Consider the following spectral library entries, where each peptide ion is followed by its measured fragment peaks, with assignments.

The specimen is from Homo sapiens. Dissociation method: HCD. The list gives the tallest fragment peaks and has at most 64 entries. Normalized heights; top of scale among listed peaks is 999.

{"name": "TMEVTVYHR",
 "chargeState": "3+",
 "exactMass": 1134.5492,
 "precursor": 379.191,
 "msms": [[110.072,110,"immonium H"],[113.072,79],[116.071,25],[120.082,23],[128.108,35],[129.103,28],[136.076,142,"immonium Y"],[138.092,59],[139.087,28],[141.103,26],[155.119,49],[156.103,49],[156.593,24,"y2 2+"],[157.098,999],[157.108,37,"y1-H2O"],[158.093,38,"y1-NH3"],[170.064,22],[173.129,258,"internal-VT-CO"],[175.120,523,"y1"],[183.114,328,"internal-VT-H2O"],[185.093,26],[187.091,38],[188.075,72],[201.124,480,"internal-VT"],[205.102,351,"a2"],[211.109,99,"internal-EV-H2O"],[229.119,60,"internal-EV"],[233.096,185,"b2"],[235.144,21],[238.125,36,"y3 2+"],[252.146,64],[261.091,165,"internal-ME"],[273.135,33,"internal-YH-CO"],[277.142,29],[284.105,38],[284.161,27],[287.660,27,"y4 2+"],[294.142,68],[294.171,34,"y2-H2O"],[295.151,69,"y2-NH3"],[301.131,147,"internal-YH"],[312.153,77],[312.185,234],[330.168,21,"internal-EVT"],[338.183,38,"y5 2+"],[362.140,39,"b3"],[365.220,84],[383.230,23],[393.214,35],[400.199,24,"internal-VYH"],[415.208,26],[440.205,31],[443.234,25,"y7-H2O 2+"],[458.216,70,"y3-NH3"],[475.243,940,"y3"],[557.284,27,"y4-NH3"],[574.312,354,"y4"],[589.349,97],[631.335,46],[657.349,24,"y5-H2O"],[658.334,35,"y5-NH3"],[675.360,680,"y5"],[774.429,146,"y6"],[903.477,41,"y7"]]}
Assignment confidence: 0.99

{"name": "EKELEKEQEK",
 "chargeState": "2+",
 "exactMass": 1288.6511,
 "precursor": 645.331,
 "msms": [[110.072,16],[127.086,12],[129.102,481,"y1-H2O"],[130.086,86,"y1-NH3"],[147.112,116,"y1"],[175.118,72],[195.111,29],[222.123,96],[240.133,328,"b2-H2O"],[258.144,134,"b2"],[272.170,17],[274.187,13],[276.154,56,"y2"],[286.141,13],[294.142,27],[351.165,101],[369.175,116,"b3-H2O"],[372.175,12,"internal-ELE"],[379.174,18],[386.202,54,"y3-H2O"],[387.187,150,"b3"],[401.153,39],[404.212,47,"y3"],[410.155,15],[412.217,12],[435.700,91],[472.238,14],[480.209,29],[482.261,51,"b4-H2O"],[485.734,29],[500.267,48,"b4"],[507.756,43,"b8 2+"],[515.245,58,"y4-H2O"],[516.761,53,"y8 2+"],[528.278,17],[533.253,84,"y4"],[572.286,33],[580.809,131,"y9 2+"],[587.281,50],[593.293,15],[602.374,17],[611.300,54,"b5-H2O"],[627.325,111],[627.818,86],[629.308,59,"b5"],[636.325,999,"precursor-H2O 2+"],[637.805,13],[661.347,152,"y5"],[692.325,16],[739.394,12,"b6-H2O"],[757.340,83],[772.379,50,"y6-H2O"],[773.355,14],[790.390,151,"y6"],[868.421,47],[886.426,40],[903.475,207,"y7"],[996.494,36,"b8-H2O"],[1014.505,74,"b8"],[1015.495,37,"y8-NH3"],[1032.518,259,"y8"],[1125.547,34,"b9-H2O"],[1126.533,16],[1143.538,43,"b9"]]}
Assignment confidence: 0.99